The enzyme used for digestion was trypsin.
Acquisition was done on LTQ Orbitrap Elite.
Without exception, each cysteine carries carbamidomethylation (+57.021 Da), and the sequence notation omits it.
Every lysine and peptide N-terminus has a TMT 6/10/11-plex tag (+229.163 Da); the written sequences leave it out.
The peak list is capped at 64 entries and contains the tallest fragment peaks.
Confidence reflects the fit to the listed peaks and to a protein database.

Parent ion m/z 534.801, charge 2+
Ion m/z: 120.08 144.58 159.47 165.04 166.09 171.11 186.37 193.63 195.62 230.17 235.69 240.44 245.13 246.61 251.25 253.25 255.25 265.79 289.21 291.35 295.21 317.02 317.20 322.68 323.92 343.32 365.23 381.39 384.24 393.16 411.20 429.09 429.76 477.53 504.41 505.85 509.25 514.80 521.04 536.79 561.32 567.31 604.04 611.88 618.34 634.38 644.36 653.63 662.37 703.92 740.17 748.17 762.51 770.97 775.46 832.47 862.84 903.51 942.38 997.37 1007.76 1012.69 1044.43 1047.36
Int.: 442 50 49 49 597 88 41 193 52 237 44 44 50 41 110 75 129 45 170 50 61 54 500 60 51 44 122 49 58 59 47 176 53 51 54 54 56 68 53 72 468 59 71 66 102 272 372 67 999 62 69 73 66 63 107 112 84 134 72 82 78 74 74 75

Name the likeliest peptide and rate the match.
SPFTLGAF
ID confidence: very high, 98%
Close rivals: none in contention

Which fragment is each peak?
y1: 166.09
b1: 317.20
b3: 561.32
b4: 662.37
b5: 775.46
b6: 832.47
b7: 903.51
b4-18: 644.36
a1: 289.21
a4: 634.38
int(LG): 171.11
int(PF): 245.13
immonium F: 120.08
whole tag: 230.17